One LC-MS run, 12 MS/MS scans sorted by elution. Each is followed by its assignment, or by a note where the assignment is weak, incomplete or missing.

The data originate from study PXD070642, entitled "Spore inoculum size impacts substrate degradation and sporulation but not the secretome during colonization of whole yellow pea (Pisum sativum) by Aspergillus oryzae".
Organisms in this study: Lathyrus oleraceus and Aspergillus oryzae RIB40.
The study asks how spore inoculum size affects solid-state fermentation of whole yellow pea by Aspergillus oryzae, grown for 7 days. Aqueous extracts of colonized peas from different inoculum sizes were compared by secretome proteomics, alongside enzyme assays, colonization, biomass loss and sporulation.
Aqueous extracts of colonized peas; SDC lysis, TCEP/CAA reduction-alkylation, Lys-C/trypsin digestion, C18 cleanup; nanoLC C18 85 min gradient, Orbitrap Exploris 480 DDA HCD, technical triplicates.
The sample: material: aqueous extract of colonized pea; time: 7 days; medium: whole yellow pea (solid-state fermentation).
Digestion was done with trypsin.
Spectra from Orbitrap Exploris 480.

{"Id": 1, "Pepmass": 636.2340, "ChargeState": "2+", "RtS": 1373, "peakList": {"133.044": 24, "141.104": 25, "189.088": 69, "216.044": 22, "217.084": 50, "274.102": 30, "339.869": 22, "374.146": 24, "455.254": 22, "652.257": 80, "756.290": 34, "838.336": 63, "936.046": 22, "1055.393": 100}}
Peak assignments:
- y5, 652.257
- y6, 838.336
- y8, 1055.393
- b2, 217.084
- b3, 274.102
- a2, 189.088
- immonium C(cam), 133.044
Likeliest peptide: SEGC[Carbamidomethyl]WGC[Carbamidomethyl]C[Carbamidomethyl]QK
ID confidence: 90%
Order not shown by the fragments: S1-E2, G6-K10

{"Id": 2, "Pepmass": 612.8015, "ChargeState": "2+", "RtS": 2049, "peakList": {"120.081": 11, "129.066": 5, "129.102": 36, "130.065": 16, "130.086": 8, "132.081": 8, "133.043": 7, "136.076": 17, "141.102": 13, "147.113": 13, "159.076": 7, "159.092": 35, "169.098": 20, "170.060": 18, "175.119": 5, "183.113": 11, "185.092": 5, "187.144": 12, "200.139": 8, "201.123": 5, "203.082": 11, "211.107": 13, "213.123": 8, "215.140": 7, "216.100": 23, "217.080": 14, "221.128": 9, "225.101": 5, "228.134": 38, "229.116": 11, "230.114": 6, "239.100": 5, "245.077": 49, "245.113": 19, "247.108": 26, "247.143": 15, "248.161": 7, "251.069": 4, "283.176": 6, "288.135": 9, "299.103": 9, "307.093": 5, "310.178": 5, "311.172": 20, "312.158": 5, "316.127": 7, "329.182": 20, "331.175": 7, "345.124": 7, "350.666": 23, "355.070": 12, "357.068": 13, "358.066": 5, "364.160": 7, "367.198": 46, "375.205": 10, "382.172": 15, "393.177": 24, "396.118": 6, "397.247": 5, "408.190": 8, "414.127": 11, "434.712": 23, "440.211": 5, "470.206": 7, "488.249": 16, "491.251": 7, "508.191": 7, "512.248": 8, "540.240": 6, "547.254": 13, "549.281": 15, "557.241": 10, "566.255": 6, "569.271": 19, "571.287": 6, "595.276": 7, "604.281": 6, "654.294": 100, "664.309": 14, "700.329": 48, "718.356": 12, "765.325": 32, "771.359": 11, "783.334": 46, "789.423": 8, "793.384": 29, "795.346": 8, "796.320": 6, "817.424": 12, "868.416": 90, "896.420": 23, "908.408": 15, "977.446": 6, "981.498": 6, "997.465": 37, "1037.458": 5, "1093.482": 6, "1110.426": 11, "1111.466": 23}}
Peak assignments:
- y1, 147.113
- y2, 310.178
- y3, 470.206
- y4, 557.241
- y5, 654.294
- y6, 783.334
- y7, 896.420
- y8, 997.465
- b2, 228.134
- b3, 329.182
- y1-H2O, 129.102
- y1-NH3, 130.086
- y6-H2O, 765.325
- y9-H2O²⁺, 547.254
- b2-NH3, 211.107
- b3-H2O, 311.172
- b3-NH3, 312.158
- a2, 200.139
- precursor-NH3²⁺, 604.281
- PSC[Carbamidomethyl] internal, 345.124
- immonium C(cam), 133.043
- immonium Y, 136.076
Likeliest peptide: INTIEPSC[Carbamidomethyl]YK
ID confidence: 99%
Order not shown by the fragments: I1-N2

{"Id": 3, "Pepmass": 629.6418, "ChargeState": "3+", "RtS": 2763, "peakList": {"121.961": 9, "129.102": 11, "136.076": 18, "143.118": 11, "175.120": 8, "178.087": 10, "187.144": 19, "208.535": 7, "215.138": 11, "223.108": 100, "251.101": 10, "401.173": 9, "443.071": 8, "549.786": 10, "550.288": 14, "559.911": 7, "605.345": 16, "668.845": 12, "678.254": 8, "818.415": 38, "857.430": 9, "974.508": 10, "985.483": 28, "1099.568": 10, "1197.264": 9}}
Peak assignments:
- y1, 175.120
- y5, 605.345
- y7, 857.430
- y9, 985.483
- y10²⁺, 549.786
- y12²⁺, 668.845
- y15²⁺, 818.415
- b2, 251.101
- a2, 223.108
- IT-CO internal, 187.144
- IT internal, 215.138
- immonium Y, 136.076
- y10²⁺ isotope, 550.288
Likeliest peptide: SYGEITHLGAHDSPFVR selected as M+1
ID confidence: 90%
Order not shown by the fragments: S1-Y2, G3-I5, T6-H7, G9-A10, H11-D12, S13-V16

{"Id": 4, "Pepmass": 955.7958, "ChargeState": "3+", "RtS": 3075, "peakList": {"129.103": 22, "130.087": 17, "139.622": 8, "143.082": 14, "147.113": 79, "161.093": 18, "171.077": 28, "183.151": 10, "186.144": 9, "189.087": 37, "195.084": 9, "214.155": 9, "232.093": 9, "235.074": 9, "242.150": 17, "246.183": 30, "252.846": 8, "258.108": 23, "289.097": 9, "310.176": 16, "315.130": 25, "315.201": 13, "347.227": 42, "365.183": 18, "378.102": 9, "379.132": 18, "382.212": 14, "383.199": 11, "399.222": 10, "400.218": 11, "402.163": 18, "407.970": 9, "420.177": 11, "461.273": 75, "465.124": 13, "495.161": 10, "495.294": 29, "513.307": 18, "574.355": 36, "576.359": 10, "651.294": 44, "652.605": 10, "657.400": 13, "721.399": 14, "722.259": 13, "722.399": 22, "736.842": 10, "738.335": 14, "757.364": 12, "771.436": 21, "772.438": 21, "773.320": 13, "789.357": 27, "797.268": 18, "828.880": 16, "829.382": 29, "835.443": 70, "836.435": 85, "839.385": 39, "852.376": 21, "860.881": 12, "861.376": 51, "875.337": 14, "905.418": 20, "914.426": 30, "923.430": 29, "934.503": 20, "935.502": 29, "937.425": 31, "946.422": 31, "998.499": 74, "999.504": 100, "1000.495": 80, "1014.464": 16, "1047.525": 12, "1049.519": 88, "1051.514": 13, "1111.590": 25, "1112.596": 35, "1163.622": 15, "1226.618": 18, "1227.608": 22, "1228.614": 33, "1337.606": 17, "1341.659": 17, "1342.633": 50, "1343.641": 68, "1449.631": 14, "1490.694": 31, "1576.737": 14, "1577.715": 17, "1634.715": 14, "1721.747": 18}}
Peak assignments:
- y1, 147.113
- y2, 310.176
- y5, 651.294
- y6, 738.335
- y7, 839.385
- y9, 1049.519
- y11, 1337.606
- b2, 242.150
- b4, 400.218
- b5, 513.307
- y1-H2O, 129.103
- y1-NH3, 130.087
- b4-H2O, 382.212
- b4-NH3, 383.199
- b5-H2O, 495.294
- a2, 214.155
Likeliest peptide: QIGTIPTM[Oxidation]QGNQIQC[Carbamidomethyl]QPITSPDEYK selected as M+2
ID confidence: 85%
Order not shown by the fragments: Q1-I2, G3-T4, P6-Q14, C15-Q16, P17-I18, P21-E23

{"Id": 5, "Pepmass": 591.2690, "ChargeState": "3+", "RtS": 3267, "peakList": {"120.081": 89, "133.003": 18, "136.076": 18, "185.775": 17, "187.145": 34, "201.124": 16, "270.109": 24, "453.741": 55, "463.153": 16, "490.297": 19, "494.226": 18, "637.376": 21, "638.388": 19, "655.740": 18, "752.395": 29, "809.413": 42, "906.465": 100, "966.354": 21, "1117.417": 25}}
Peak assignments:
- y4, 490.297
- y5, 637.376
- y6, 752.395
- y7, 809.413
- y8, 906.465
- y8²⁺, 453.741
- b11-NH3, 1117.417
- PGD internal, 270.109
- immonium F, 120.081
Likeliest peptide: DGFTDNSQPGDFTLTR selected as M+1
ID confidence: 90%
Order not shown by the fragments: D1-Q8, T13-R16

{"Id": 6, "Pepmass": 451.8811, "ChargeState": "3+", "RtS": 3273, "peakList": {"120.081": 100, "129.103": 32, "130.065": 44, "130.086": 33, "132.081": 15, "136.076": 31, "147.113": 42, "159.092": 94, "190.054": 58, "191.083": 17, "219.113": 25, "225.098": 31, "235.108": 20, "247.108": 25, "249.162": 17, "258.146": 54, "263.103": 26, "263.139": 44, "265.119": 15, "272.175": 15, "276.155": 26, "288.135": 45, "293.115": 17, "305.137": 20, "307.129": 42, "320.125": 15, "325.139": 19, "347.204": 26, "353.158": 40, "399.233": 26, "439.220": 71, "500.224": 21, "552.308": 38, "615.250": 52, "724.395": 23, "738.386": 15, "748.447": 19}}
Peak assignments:
- y1, 147.113
- y2, 276.155
- y3, 439.220
- y4, 552.308
- y5, 738.386
- b2, 225.098
- b3, 353.158
- b4, 500.224
- b5, 615.250
- y1-H2O, 129.103
- y1-NH3, 130.086
- y2-H2O, 258.146
- y2-NH3²⁺, 130.065
- FD-CO internal, 235.108
- FD internal, 263.103
- YE-CO internal, 265.119
- YE internal, 293.115
- immonium F, 120.081
- immonium Y, 136.076
- immonium W, 159.092
Likeliest peptide: HSQFDWIYEK selected as M+1
ID confidence: 99%
Order not shown by the fragments: H1-S2

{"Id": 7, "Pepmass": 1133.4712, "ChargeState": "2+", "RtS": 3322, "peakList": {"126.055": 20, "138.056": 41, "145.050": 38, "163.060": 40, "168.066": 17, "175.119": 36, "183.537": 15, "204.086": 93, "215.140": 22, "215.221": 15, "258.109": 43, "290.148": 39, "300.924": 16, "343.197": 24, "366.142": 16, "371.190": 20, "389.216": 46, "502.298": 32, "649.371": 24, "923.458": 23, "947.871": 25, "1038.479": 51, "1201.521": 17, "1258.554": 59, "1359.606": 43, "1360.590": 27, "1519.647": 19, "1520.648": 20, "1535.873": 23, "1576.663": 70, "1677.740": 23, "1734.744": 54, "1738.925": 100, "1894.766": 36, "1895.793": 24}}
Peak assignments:
- y1, 175.119
- y2, 290.148
- y3, 389.216
- y4, 502.298
- y5, 649.371
- y7, 923.458
- y8, 1038.479
- y9, 1201.521
- y10, 1258.554
- y11, 1359.606
- y12, 1519.647
- y13, 1576.663
- y15, 1734.744
- y16, 1894.766
- y16²⁺, 947.871
- b3, 258.109
- b4, 371.190
- a4, 343.197
- y12 isotope, 1520.648
Likeliest peptide: AEGLC[Carbamidomethyl]GTGC[Carbamidomethyl]TGYDNC[Carbamidomethyl]FIVDR selected as M+1
ID confidence: 99%
Order not shown by the fragments: A1-G3, G6-T7, N14-C15

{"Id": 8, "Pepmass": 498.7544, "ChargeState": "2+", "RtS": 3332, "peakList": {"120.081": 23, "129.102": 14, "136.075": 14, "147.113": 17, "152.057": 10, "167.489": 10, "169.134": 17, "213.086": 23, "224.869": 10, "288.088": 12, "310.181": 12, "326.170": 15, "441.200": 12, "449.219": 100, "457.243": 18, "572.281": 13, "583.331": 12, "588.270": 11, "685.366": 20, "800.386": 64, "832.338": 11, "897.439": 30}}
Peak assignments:
- y1, 147.113
- y2, 310.181
- y3, 457.243
- y4, 572.281
- y5, 685.366
- y6, 800.386
- y7, 897.439
- y7²⁺, 449.219
- y1-H2O, 129.102
- a2, 169.134
- PD internal, 213.086
- PDL internal, 326.170
- PDLD internal, 441.200
- PDLDF internal, 588.270
- immonium F, 120.081
- immonium Y, 136.075
Likeliest peptide: VPDLDFYK
ID confidence: 99%
Order not shown by the fragments: none

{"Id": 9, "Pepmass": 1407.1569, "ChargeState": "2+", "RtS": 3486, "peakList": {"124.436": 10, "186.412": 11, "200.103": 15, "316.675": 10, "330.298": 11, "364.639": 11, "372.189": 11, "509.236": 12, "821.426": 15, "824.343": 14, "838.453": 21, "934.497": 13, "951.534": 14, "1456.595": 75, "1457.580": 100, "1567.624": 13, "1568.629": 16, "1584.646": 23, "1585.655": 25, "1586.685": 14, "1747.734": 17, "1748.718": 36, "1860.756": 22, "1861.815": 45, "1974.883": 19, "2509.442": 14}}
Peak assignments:
- y8, 824.343
- y13, 1457.580
- y14, 1585.655
- y15, 1748.718
- y16, 1861.815
- y17, 1974.883
- b2, 200.103
- b9, 838.453
- b10, 951.534
- y14-H2O, 1567.624
- y14-NH3, 1568.629
- b9-NH3, 821.426
- b10-NH3, 934.497
Likeliest peptide: AQITNGGPVILYQPEN[Deamidated]EYSGGC[Carbamidomethyl]C[Carbamidomethyl]GVK selected as M+1
ID confidence: 55%
Next best: AQITNGGPVILYQPENEYSGGC[Carbamidomethyl]C[Carbamidomethyl]GVK selected as M+2 (prob. 30%)
A deamidated peptide is hard to tell from a heavier isotope of the unmodified one.

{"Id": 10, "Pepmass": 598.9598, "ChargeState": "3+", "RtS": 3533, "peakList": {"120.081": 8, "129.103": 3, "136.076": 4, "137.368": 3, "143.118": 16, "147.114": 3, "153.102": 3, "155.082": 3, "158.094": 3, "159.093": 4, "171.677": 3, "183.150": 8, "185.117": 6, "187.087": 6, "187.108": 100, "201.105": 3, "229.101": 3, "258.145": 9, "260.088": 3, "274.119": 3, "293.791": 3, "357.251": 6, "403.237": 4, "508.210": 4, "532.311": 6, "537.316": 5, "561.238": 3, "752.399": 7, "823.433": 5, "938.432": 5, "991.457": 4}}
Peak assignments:
- y1, 147.114
- y5, 532.311
- y7, 752.399
- y8, 823.433
- b3, 258.145
- y1-H2O, 129.103
- b2-H2O, 153.102
- a2, 143.118
- SDG internal, 260.088
- immonium Y, 136.076
- immonium W, 159.093
Likeliest peptide: GISDGIDWQAGYSAVQK
ID confidence: 90%
Order not shown by the fragments: G1-S3, D4-Q9, G11-Y12, S13-Q16

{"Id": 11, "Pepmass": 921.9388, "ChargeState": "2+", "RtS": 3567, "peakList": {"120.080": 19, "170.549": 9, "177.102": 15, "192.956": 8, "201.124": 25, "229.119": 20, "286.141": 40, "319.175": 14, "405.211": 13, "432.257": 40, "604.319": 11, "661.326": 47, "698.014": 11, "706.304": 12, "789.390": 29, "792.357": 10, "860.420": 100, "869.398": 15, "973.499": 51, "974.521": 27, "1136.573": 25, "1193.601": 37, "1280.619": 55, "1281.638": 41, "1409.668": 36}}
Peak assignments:
- y3, 319.175
- y4, 432.257
- y7, 661.326
- y8, 789.390
- y9, 860.420
- y10, 973.499
- y11, 1136.573
- y12, 1193.601
- y13, 1280.619
- y14, 1409.668
- b2, 229.119
- b3, 286.141
- b7, 706.304
- a2, 201.124
- GYIA internal, 405.211
- immonium F, 120.080
Likeliest peptide: DLGFESGYIAQGGDIGSR selected as M+1
ID confidence: 99%
Order not shown by the fragments: D1-L2, G12-D14, G16-R18

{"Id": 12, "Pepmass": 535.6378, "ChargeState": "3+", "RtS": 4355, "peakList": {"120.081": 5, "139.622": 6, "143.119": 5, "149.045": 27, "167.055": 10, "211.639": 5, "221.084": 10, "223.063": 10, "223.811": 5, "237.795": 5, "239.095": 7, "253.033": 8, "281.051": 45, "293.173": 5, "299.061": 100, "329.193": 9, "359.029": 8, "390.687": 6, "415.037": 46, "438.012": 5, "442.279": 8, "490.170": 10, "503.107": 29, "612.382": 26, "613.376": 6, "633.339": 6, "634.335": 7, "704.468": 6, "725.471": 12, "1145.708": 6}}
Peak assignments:
- y3, 329.193
- y4, 442.279
- y6, 612.382
- y7, 725.471
- b5, 633.339
- b6²⁺, 390.687
- immonium F, 120.081
Likeliest peptide: LRDTFM[Oxidation]VLGLLGPR selected as M+1
ID confidence: 90%
Order not shown by the fragments: L1-F5, G9-L10, G12-R14